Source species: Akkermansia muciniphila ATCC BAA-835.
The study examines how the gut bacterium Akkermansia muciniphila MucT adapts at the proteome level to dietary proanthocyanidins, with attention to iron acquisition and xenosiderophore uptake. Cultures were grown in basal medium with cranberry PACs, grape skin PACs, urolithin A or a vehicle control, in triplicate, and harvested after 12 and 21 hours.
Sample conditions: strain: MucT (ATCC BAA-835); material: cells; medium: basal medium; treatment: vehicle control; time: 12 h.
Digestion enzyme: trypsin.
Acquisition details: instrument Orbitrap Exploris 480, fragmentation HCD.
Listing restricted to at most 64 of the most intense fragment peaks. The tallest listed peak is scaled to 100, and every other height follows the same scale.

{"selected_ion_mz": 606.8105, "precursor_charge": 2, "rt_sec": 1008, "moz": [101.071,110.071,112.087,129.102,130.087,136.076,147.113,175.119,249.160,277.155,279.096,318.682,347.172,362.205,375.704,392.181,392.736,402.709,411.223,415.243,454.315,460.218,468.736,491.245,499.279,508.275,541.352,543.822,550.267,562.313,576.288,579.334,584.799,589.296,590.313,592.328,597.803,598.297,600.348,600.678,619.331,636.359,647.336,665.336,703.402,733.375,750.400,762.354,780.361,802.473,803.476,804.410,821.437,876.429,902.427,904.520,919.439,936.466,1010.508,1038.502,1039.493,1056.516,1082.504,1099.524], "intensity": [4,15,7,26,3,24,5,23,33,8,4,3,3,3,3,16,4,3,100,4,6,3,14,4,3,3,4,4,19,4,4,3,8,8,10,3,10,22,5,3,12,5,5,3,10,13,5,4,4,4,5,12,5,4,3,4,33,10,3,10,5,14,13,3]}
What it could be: unassigned
A peptide near this m/z would explain some peaks: RVVVSKDETVIVEGSAK, charge 3, m/z 606.01; its peaks: y1 147.113, y4 362.205, b4 454.315, y5 491.245, y6 590.313, y7 703.402